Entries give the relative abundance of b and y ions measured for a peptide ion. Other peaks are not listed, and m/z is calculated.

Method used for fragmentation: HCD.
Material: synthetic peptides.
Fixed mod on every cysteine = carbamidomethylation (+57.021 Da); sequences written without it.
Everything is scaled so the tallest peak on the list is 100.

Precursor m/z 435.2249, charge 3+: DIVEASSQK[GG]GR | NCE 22
m/z: 175.1190 Int.: 1 (y1)
m/z: 229.1183 Int.: 47 (b2)
m/z: 232.1404 Int.: 7 (y2)
m/z: 328.1867 Int.: 4 (b3)
m/z: 345.1881 Int.: 4 (y5++)
m/z: 388.7041 Int.: 6 (y6++)
m/z: 424.2227 Int.: 21 (y7++)
m/z: 457.2293 Int.: 1 (b4)
m/z: 474.2783 Int.: 9 (y3)
m/z: 488.7440 Int.: 22 (y8++)
m/z: 528.2664 Int.: 1 (b5)
m/z: 538.2782 Int.: 100 (y9++)
m/z: 602.3369 Int.: 5 (y4)
m/z: 689.3689 Int.: 9 (y5)
m/z: 776.4009 Int.: 12 (y6)
m/z: 847.4380 Int.: 20 (y7)
m/z: 976.4807 Int.: 2 (y8)

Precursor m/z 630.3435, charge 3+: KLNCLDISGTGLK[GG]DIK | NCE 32
m/z: 147.1128 Int.: 17 (y1)
m/z: 242.1863 Int.: 6 (b2)
m/z: 260.1969 Int.: 35 (y2)
m/z: 315.1756 Int.: 1 (b5++)
m/z: 356.2292 Int.: 5 (b3)
m/z: 365.7265 Int.: 4 (y5++)
m/z: 372.6891 Int.: 7 (b6++)
m/z: 375.2238 Int.: 9 (y3)
m/z: 394.2372 Int.: 4 (y6++)
m/z: 429.2311 Int.: 1 (b7++)
m/z: 444.7611 Int.: 5 (y7++)
m/z: 472.7471 Int.: 4 (b8++)
m/z: 501.2579 Int.: 2 (b9++)
m/z: 516.2599 Int.: 13 (b4)
m/z: 516.7878 Int.: 3 (y9++)
m/z: 551.7817 Int.: 1 (b10++)
m/z: 617.3617 Int.: 27 (y4)
m/z: 629.3439 Int.: 15 (b5)
m/z: 730.4457 Int.: 14 (y5)
m/z: 744.3709 Int.: 100 (b6)
m/z: 787.4672 Int.: 44 (y6)
m/z: 815.4169 Int.: 3 (b14++)
m/z: 857.4550 Int.: 28 (b7)
m/z: 888.5149 Int.: 17 (y7)
m/z: 944.4870 Int.: 8 (b8)
m/z: 945.5364 Int.: 33 (y8)
m/z: 1001.5084 Int.: 8 (b9)
m/z: 1032.5684 Int.: 36 (y9)
m/z: 1102.5562 Int.: 2 (b10)
m/z: 1145.6525 Int.: 2 (y10)
m/z: 1159.5776 Int.: 4 (b11)
m/z: 1260.6794 Int.: 2 (y11)
m/z: 1272.6616 Int.: 3 (b12)

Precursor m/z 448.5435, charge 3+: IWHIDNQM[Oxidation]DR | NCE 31
m/z: 175.1190 Int.: 70 (y1)
m/z: 219.0943 Int.: 4 (y3++)
m/z: 219.1184 Int.: 2 (b3++)
m/z: 283.1236 Int.: 7 (y4++)
m/z: 290.1459 Int.: 69 (y2)
m/z: 300.1707 Int.: 7 (b2)
m/z: 333.1739 Int.: 16 (b5++)
m/z: 340.1451 Int.: 1 (y5++)
m/z: 390.1954 Int.: 20 (b6++)
m/z: 437.1813 Int.: 69 (y3)
m/z: 437.2296 Int.: 100 (b3)
m/z: 522.7300 Int.: 62 (y8++)
m/z: 527.7424 Int.: 1 (b8++)
m/z: 550.3137 Int.: 11 (b4)
m/z: 565.2399 Int.: 25 (y4)
m/z: 615.7697 Int.: 48 (y9++)
m/z: 665.3406 Int.: 25 (b5)
m/z: 679.2828 Int.: 21 (y5)
m/z: 779.3835 Int.: 18 (b6)
m/z: 794.3098 Int.: 38 (y6)
m/z: 907.3938 Int.: 51 (y7)
m/z: 1044.4528 Int.: 3 (y8)

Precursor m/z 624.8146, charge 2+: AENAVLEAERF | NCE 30
m/z: 166.0863 Int.: 28 (y1)
m/z: 201.0870 Int.: 25 (b2)
m/z: 315.1299 Int.: 34 (b3)
m/z: 322.1874 Int.: 8 (y2)
m/z: 386.1670 Int.: 38 (b4)
m/z: 451.2299 Int.: 6 (y3)
m/z: 485.2354 Int.: 10 (b5)
m/z: 522.2671 Int.: 22 (y4)
m/z: 598.3195 Int.: 3 (b6)
m/z: 651.3097 Int.: 38 (y5)
m/z: 764.3937 Int.: 100 (y6)
m/z: 863.4622 Int.: 48 (y7)
m/z: 934.4993 Int.: 14 (y8)
m/z: 1048.5422 Int.: 22 (y9)

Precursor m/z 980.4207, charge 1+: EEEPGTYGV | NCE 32
m/z: 175.1077 Int.: 1 (y2)
m/z: 259.0925 Int.: 9 (b2)
m/z: 338.1711 Int.: 10 (y3)
m/z: 388.1351 Int.: 6 (b3)
m/z: 439.2187 Int.: 3 (y4)
m/z: 542.2093 Int.: 2 (b5)
m/z: 593.2930 Int.: 100 (y6)
m/z: 643.2570 Int.: 6 (b6)
m/z: 722.3356 Int.: 2 (y7)
m/z: 806.3203 Int.: 7 (b7)
m/z: 863.3417 Int.: 2 (b8)

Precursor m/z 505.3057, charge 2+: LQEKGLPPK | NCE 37
m/z: 147.1128 Int.: 12 (y1)
m/z: 242.1499 Int.: 20 (b2)
m/z: 244.1656 Int.: 45 (y2)
m/z: 341.2183 Int.: 100 (y3)
m/z: 371.1925 Int.: 4 (b3)
m/z: 383.7265 Int.: 2 (b7++)
m/z: 448.7636 Int.: 2 (y8++)
m/z: 454.3024 Int.: 2 (y4)
m/z: 511.3239 Int.: 6 (y5)
m/z: 556.3090 Int.: 8 (b5)
m/z: 639.4188 Int.: 7 (y6)
m/z: 669.3930 Int.: 15 (b6)
m/z: 766.4457 Int.: 5 (b7)
m/z: 768.4614 Int.: 17 (y7)
m/z: 896.5200 Int.: 3 (y8)